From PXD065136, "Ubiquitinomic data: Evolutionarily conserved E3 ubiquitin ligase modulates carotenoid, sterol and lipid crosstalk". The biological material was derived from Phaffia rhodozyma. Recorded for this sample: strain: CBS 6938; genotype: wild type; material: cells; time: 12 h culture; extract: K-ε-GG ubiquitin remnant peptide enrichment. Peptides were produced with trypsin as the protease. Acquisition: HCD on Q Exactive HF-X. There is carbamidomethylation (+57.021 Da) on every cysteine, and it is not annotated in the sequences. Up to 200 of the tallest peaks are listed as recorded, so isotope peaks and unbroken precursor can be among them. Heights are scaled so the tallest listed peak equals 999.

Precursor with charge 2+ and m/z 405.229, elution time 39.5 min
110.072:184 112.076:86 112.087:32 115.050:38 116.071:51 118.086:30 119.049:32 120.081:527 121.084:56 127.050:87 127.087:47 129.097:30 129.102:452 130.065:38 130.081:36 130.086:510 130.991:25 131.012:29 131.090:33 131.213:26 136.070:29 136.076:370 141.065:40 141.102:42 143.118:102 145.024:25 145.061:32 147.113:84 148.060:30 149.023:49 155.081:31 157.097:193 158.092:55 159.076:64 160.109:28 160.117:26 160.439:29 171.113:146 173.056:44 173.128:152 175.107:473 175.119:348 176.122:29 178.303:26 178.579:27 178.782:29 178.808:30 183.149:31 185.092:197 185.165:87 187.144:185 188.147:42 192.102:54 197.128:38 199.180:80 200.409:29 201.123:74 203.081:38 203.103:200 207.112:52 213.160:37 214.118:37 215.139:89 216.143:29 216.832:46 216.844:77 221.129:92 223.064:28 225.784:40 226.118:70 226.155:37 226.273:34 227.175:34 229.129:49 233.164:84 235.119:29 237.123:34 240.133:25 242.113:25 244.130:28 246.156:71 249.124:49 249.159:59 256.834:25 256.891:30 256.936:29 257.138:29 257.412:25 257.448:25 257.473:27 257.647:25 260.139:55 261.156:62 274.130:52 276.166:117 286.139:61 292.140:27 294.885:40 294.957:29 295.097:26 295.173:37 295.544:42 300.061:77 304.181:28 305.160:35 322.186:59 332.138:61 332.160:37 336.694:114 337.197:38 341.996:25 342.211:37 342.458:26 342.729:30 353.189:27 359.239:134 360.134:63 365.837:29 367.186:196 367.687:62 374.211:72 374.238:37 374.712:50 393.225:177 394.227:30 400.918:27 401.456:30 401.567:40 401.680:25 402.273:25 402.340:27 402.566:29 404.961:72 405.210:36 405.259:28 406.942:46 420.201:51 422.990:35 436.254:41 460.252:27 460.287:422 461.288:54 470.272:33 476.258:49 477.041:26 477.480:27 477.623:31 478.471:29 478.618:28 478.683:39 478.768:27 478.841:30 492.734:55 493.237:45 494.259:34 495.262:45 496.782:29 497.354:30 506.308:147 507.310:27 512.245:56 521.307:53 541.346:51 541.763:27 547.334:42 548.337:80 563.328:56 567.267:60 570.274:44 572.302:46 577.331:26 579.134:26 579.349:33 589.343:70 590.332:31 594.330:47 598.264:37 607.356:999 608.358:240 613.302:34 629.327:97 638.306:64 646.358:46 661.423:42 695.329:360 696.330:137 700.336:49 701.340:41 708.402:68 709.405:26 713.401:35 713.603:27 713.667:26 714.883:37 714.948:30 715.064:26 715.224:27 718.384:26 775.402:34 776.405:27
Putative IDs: {"TTFTIAR": 0.99}
Mods: none
Chemical formula: C36H60N10O11
Intensity explained: 29%
Bonds covered: 6 of 6
Source protein: Proteins containing armadillo/beta-catenin-like repeat (A0A0F7SSJ5)
Position in protein: 419-425
Protein's organism: Phaffia rhodozyma
Observed mass: 808.443 Da
Order taken from the database: none
Interpreted peaks: 112.087: immonium R-NH3; 120.081: immonium F; 121.084: immonium F M+1; 158.092: y1-NH3; 175.107: a2; 175.119: y1; 176.122: y1 M+1; 185.092: b2-H2O; 203.103: b2; 229.129: y2-NH3; 246.156: y2; 295.173: y5-H2O++; 304.181: y5++; 332.160: b3-H2O; 342.211: y3-NH3; 359.239: y3; 460.287: y4; 461.288: y4 M+1; 589.343: y5-H2O; 590.332: y5-NH3; 607.356: y5; 608.358: y5 M+1; 708.402: y6; 709.405: y6 M+1